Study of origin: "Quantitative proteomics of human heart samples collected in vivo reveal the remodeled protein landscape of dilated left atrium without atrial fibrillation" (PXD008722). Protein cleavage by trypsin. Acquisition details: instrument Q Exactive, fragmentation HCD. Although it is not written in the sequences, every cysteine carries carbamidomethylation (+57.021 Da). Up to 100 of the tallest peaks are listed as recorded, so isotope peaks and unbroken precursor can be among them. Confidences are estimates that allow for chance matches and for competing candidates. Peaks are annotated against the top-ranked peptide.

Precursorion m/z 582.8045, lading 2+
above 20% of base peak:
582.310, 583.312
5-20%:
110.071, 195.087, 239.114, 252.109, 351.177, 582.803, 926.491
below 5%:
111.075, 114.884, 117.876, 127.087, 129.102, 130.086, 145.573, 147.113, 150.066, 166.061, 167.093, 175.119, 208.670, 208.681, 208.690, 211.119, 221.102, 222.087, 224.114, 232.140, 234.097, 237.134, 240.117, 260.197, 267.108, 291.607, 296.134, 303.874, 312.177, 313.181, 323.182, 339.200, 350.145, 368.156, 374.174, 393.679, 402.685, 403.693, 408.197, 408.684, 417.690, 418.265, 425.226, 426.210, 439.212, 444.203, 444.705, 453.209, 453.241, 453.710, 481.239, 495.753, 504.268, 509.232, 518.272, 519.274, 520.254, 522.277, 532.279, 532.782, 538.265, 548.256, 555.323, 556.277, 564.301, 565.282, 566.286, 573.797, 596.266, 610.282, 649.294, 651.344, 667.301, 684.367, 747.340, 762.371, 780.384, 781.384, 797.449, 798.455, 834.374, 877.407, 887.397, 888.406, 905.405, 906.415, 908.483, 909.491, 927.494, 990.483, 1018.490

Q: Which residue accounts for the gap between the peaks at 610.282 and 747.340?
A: A difference of 137.058 is observed; it matches histidine (H), residue mass 137.059.

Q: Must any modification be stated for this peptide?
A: Negative.

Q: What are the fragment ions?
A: 147.113 (y1); 260.197 (y2); 418.265 (y4); 555.323 (y5); 684.367 (y6); 797.449 (y7); 926.491 (y8); 532.279 (y9(2+)); 239.114 (b2); 368.156 (b3); 481.239 (b4); 610.282 (b5); 747.340 (b6); 374.174 (b6(2+)); 834.374 (b7); 417.690 (b7(2+)); 905.405 (b8); 453.209 (b8(2+)); 1018.490 (b9); 129.102 (y1-H2O); 130.086 (y1-NH3); 908.483 (y8-H2O); 221.102 (b2-H2O); 350.145 (b3-H2O); 408.684 (b7-H2O(2+)); 887.397 (b8-H2O); 444.203 (b8-H2O(2+)); 211.119 (a2); 453.241 (a4); 573.797 (p-H2O(2+)); 582.803 (p(2+)); 267.108 (int. HE); 296.134 (int. HSA); 509.232 (int. HELE); 110.071 (H immonium); 111.075 (H immonium isotope); 240.117 (b2 isotope); 444.705 (b8-H2O(2+) isotope); 453.710 (b8(2+) isotope); 532.782 (y9(2+) isotope); 798.455 (y7 isotope); 888.406 (b8-H2O isotope); 906.415 (b8 isotope); 909.491 (y8-H2O isotope); 927.494 (y8 isotope)

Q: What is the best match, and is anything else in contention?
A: THELEHSAIK (prob. 99%)

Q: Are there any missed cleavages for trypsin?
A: No site was missed.